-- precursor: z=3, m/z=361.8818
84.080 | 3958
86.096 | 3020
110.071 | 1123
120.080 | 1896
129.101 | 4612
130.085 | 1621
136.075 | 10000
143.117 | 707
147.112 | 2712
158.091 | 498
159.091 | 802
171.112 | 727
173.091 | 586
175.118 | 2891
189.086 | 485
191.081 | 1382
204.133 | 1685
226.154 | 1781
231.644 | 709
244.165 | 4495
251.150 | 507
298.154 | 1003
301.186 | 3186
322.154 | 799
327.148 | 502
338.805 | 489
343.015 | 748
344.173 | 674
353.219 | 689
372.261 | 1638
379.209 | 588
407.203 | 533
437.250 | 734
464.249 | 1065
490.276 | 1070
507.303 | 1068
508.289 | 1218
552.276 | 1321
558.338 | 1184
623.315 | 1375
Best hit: KLQHLYPGK
How sure: 99%
Chemical formula: C51H82N14O12
Monoisotopic mass: 1082.6237 Da
Precursor error: -0.1 ppm
Matched intensity: 56%
Backbone bonds with an ion: 5 of 8
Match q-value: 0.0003
Observed mass: 1082.624 Da
Residues whose order the peaks leave open: K1-H4
Peak annotations:
136.075	immonium Y
129.101	y1-H2O+
84.080	immonium K-NH3
301.186	y3+
86.096	immonium L/I
147.112	y1+
204.133	y2+
130.085	y1-NH3+
110.071	immonium H
490.276	b4-NH3+
507.303	b4+
464.249	y4+
353.219	b3-NH3+
379.209	int LQH
251.150	int HL

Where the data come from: Recorded for this sample: organism: Saccharomyces cerevisiae. The enzyme used for digestion was trypsin. Which fragmentation method? HCD.